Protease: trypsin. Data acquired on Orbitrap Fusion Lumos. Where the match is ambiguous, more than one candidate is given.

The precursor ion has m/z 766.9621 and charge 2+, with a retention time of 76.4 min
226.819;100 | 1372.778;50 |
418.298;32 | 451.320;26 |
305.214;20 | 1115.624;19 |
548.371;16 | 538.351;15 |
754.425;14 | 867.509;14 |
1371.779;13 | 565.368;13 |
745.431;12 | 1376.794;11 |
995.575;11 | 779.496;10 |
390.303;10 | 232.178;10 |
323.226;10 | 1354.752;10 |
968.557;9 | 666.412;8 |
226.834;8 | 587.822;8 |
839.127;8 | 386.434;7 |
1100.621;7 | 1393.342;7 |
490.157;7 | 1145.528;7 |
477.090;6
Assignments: 451.320 y1 | 538.351 y2 | 754.425 y4 | 867.509 y5 | 968.557 y6 | 1115.624 y7 | 418.298 b1 | 565.368 b2 | 666.412 b3 | 779.496 b4 | 995.575 b6 | 390.303 a1 | 305.214 cleaved tag
Rank 1: [TMTpro]-LFTLSESK[TMTpro] (confidence 99%)
Formula: C58[13C]14H119N11[15N]4O20
Calculated mass: 1531.9107 Da
Share of listed intensity explained: 41%
Order not fixed by the main ion series: S5-E6